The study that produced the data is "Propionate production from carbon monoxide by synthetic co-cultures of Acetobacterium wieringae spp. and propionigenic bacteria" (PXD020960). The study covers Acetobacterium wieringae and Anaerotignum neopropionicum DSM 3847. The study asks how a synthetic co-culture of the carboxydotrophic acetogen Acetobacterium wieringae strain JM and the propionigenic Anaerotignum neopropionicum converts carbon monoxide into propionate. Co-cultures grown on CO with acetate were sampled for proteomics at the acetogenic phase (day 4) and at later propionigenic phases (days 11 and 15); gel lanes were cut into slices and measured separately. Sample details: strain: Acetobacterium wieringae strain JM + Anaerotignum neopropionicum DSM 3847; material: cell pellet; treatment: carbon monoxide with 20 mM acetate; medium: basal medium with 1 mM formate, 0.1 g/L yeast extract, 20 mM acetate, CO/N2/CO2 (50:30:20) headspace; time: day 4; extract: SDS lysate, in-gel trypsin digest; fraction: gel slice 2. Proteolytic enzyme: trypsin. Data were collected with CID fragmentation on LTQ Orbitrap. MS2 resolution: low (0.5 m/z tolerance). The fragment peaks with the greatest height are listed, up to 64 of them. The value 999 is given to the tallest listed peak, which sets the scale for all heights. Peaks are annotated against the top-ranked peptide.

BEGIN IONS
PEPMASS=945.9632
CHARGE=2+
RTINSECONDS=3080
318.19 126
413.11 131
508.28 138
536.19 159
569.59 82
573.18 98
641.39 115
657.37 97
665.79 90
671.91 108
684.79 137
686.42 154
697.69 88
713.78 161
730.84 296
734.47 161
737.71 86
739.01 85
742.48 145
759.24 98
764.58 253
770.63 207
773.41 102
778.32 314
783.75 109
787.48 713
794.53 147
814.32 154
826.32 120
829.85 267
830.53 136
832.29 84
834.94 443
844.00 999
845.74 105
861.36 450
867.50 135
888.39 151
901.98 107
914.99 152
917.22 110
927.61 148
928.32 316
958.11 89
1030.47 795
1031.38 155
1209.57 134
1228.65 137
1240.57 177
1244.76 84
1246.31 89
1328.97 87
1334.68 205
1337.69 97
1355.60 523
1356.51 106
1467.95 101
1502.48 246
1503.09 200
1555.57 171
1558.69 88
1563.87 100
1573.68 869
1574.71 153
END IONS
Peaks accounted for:
844.00,b_15^2
1573.68,b_14
1030.47,b_9
787.48,b_14^2
1355.60,b_12
861.36,y_7
764.58,y_6
1502.48,b_13
1334.68,y_11
1240.57,b_11
1555.57,b_14-H2O
536.19,y_4
1031.38,b_9 isotope
686.42,b_6
814.32,b_7
1574.71,b_14 isotope
318.19,y_2
1356.51,b_12 isotope
1563.87,y_13
1337.69,b_12-H2O
Call: IDVNDEKESPLDFALW (0.99)
Modified residues: none; Precursor mass error: +3.8 ppm; Intensity explained: 51%; Bonds covered: 11 of 15; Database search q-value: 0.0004; Cleavage: one end was not made by the enzyme